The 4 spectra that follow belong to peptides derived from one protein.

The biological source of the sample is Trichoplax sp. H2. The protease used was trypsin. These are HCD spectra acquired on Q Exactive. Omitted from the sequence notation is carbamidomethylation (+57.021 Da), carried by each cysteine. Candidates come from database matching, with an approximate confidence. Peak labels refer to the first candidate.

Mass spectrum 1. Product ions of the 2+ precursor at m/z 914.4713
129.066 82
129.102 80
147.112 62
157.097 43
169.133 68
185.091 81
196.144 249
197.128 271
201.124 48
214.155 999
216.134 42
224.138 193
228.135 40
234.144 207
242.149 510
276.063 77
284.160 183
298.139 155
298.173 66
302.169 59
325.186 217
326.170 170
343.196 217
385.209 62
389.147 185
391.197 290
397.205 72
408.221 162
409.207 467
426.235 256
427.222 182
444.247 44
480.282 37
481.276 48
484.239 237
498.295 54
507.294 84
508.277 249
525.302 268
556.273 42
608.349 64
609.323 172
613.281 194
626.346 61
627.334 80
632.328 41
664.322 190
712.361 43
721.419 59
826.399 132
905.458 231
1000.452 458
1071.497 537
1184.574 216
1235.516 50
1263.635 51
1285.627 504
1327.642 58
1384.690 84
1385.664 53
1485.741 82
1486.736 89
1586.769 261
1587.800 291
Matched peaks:
ion	m/z
y1 +K	147.112
y2 +S	234.144
y3 +Y	397.205
y4 +S	484.239
y5 +E	613.281
y6 +V	712.361
y7 +N	826.399
y9 +SS	1000.452
y10 +A	1071.497
y11 +L	1184.574
y12 +T	1285.627
y13 +V	1384.690
y14 +T	1485.741
y15 +T	1586.769
b2 +QI	242.149
b3 +T	343.196
b4 +T	444.247
y1-H2O	129.102
y2-H2O	216.134
b2-H2O	224.138
b3-H2O	325.186
b3-NH3	326.170
b4-H2O	426.235
b4-NH3	427.222
b5-H2O	525.302
b6-H2O	626.346
b6-NH3	627.334
a2	214.155
precursor-H2O(2+)	905.458
int. TV	201.124
int. TTV-H2O	284.160
int. TTV	302.169
y14+i	1486.736
Top hit: QITTVTLASSNVESYSK, probability 99%

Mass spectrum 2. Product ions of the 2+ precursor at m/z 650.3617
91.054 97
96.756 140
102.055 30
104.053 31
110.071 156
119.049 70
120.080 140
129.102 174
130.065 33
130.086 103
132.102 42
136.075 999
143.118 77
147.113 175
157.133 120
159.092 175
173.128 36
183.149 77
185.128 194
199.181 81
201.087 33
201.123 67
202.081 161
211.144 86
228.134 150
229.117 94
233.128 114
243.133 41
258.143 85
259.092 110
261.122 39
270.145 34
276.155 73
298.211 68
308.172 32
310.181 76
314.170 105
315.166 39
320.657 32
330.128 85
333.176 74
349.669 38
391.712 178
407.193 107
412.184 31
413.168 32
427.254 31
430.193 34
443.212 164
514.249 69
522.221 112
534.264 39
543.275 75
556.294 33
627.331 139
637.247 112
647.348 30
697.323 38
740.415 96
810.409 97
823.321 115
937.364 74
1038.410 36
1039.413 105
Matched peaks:
ion	m/z
y1 +L	132.102
y3 +SN	333.176
b2 +LA	185.128
b3 +E	314.170
b4 +E	443.212
b5 +I	556.294
b6 +A	627.331
b7 +I	740.415
y2-H2O	228.134
y2-NH3	229.117
y3-H2O	315.166
y4-NH3	430.193
y5-NH3	543.275
a2	157.133
immonium E	102.055
Top hit: LAEEIAILNSNL, probability 99%

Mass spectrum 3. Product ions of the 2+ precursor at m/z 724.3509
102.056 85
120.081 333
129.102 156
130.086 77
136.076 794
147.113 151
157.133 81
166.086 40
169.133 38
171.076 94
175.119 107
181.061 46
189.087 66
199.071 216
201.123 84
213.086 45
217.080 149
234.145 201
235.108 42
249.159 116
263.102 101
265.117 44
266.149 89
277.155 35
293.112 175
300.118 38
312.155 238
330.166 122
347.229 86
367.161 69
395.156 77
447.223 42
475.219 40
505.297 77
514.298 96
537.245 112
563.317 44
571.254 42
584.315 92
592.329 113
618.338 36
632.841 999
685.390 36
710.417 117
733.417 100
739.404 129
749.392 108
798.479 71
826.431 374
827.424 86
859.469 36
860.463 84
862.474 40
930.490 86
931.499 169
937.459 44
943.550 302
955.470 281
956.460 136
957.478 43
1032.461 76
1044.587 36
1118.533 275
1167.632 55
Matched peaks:
ion	m/z
y1 +K	147.113
y2 +S	234.145
y3 +I	347.229
y5 +SA	505.297
y6 +S	592.329
y7 +F	739.404
y8 +S	826.431
y9 +E	955.470
y10 +Y	1118.533
b2 +ES	217.080
b3 +L	330.166
y1-H2O	129.102
y1-NH3	130.086
y9-H2O	937.459
b2-H2O	199.071
b3-H2O	312.155
b4-H2O	475.219
a1	102.056
a2	189.087
int. SL	201.123
int. SF	235.108
int. LY-CO	249.159
int. YE-CO	265.117
int. LY	277.155
int. YE	293.112
immonium F	120.081
immonium Y	136.076
Top hit: ESLYESFSSAISK, probability 99%

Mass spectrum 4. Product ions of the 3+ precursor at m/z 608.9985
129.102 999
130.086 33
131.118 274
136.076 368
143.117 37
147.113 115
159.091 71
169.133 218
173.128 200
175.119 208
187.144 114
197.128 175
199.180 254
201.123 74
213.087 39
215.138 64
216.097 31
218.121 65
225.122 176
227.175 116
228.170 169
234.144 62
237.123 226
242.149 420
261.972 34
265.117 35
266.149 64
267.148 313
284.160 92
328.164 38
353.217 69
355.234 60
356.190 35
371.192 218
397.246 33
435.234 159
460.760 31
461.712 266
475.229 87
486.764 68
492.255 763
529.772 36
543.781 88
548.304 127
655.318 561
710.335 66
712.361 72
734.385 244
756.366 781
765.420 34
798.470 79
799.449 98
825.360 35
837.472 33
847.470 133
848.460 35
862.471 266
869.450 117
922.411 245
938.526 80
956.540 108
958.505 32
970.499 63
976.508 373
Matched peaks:
ion	m/z
y1 +R	175.119
y3 +PY	435.234
y3(2+)	218.121
y4 +G	492.255
y5 +Y	655.318
y5(2+)	328.164
y6 +T	756.366
y7 +I	869.450
y8 +T	970.499
b2 +VK	228.170
b10	956.540
y4-NH3	475.229
b10-H2O	938.526
int. PVS-H2O	266.149
int. PVS	284.160
int. PVSL	397.246
immonium Y	136.076
Top hit: VKPVSLSGSTITYGPYR, probability 99%

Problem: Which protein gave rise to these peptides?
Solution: Dolichyl-diphosphooligosaccharide--protein glycosyltransferase subunit 1 (TRIADDRAFT_56383, B3RXZ4, Trichoplax adhaerens).

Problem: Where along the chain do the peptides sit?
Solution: QITTVTLASSNVESYSK (121-137), VKPVSLSGSTITYGPYR (138-154), ESLYESFSSAISK (422-434), LAEEIAILNSNL (530-541).

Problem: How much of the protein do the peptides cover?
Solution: 11% of the sequence (59 out of 541 residues).